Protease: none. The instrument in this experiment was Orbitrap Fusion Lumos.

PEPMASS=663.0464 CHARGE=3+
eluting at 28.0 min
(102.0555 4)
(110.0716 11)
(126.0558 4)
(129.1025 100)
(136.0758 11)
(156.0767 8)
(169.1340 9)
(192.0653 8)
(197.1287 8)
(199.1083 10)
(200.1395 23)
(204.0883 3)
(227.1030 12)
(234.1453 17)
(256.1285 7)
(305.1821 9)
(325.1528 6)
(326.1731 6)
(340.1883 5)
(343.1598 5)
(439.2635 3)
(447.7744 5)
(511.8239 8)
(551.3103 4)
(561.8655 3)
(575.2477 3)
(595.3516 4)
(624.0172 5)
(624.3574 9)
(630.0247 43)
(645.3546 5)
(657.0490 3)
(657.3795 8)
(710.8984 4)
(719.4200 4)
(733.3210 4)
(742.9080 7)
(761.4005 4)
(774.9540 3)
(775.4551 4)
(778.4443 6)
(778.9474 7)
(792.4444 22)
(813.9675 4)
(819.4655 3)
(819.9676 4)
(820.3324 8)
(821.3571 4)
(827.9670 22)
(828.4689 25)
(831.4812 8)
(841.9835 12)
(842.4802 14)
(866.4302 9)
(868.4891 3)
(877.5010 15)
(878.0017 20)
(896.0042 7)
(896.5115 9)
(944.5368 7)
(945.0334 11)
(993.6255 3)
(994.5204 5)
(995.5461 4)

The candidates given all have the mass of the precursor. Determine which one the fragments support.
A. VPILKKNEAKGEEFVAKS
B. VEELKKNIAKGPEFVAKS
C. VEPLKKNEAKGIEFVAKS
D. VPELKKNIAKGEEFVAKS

D fits best. Matching b and y ions: 12 for A, 7 for B, 12 for C and 17 for D.

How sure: high, 99%
Ion assignments:
234.15 → y2
305.18 → y3
551.31 → y5
866.43 → y8
994.52 → y9
710.90 → y13^2+
774.95 → y14^2+
831.48 → y15^2+
896.00 → y16^2+
944.54 → y17^2+
630.02 → y17^3+
197.13 → b2
326.17 → b3
439.26 → b4
993.63 → b9
792.44 → b14^2+
841.98 → b15^2+
877.50 → b16^2+
868.49 → b16-H2O^2+
169.13 → a2
657.05 → p-H2O^3+
657.38 → p-NH3^3+
340.19 → int. PEL
102.06 → immonium E
775.46 → y14^2+ isotope
842.48 → b15^2+ isotope
878.00 → b16^2+ isotope
896.51 → y16^2+ isotope
945.03 → y17^2+ isotope